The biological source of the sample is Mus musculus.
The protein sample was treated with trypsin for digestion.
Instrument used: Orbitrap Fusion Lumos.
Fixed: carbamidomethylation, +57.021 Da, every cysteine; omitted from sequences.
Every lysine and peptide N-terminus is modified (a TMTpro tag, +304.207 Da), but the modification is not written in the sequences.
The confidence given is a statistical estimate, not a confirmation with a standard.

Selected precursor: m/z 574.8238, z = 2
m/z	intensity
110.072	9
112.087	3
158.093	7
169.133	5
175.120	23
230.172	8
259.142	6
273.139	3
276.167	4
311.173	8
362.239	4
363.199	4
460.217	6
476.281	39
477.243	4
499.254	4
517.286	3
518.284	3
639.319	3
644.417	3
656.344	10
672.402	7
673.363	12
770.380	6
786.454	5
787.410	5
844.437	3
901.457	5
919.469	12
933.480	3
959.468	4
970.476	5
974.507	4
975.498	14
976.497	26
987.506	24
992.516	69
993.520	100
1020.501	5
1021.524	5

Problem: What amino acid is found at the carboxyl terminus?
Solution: Arginine, R.

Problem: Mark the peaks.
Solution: y1 at 175.120; y2 at 276.167; y3 at 363.199; y4 at 477.243; y6 at 673.363; y7 at 787.410; b1 at 362.239; b2 at 476.281; b4 at 672.402; y1-NH3 at 158.093; y2-NH3 at 259.142; y4-NH3 at 460.217; y6-NH3 at 656.344; y7-NH3 at 770.380; int NPV at 311.173; int PVNST at 499.254; imm(R-NH3) at 112.087

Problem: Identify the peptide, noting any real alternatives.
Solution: GNPVNSTR - firm, 99%

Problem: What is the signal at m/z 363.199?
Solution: m/z 363.199 is due to y3, that is, the last 3 residues (STR), charge 1+.

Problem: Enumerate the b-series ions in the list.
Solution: b1, b2 and b4.